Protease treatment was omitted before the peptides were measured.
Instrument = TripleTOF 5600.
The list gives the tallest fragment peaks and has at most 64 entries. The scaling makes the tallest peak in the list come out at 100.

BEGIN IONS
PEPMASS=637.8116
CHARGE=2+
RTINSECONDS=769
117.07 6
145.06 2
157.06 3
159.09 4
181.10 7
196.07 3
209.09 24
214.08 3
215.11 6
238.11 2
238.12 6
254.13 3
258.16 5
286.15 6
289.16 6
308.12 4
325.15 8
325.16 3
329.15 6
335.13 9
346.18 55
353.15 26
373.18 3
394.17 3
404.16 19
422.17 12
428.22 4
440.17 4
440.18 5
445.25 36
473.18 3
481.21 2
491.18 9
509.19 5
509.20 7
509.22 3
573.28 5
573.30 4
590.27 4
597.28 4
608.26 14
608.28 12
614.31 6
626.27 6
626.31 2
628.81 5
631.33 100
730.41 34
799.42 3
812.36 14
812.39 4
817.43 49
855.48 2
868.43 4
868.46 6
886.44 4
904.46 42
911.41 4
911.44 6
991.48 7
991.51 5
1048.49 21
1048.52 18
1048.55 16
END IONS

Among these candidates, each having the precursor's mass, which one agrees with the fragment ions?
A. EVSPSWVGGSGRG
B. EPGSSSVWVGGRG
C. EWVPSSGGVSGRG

B - EPGSSSVWVGGRG.

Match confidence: 0.99
Assigned peaks: 289.16 -> y3 +GRG, 346.18 -> y4 +G, 445.25 -> y5 +V, 631.33 -> y6 +W, 730.41 -> y7 +V, 817.43 -> y8 +S, 904.46 -> y9 +S, 991.48 -> y10 +S, 1048.52 -> y11 +G, 215.11 -> y2-17, 329.15 -> y4-17, 428.22 -> y5-17, 614.31 -> y6-17, 799.42 -> y8-18, 209.09 -> b2-18, 353.15 -> b4-18, 440.18 -> b5-18, 626.27 -> b7-18, 812.36 -> b8-18, 911.41 -> b9-18, 117.07 -> int GS-28, 145.06 -> int GS, 258.16 -> int VW-28, 286.15 -> int VW, 373.18 -> int SVW, 159.09 -> Imm-W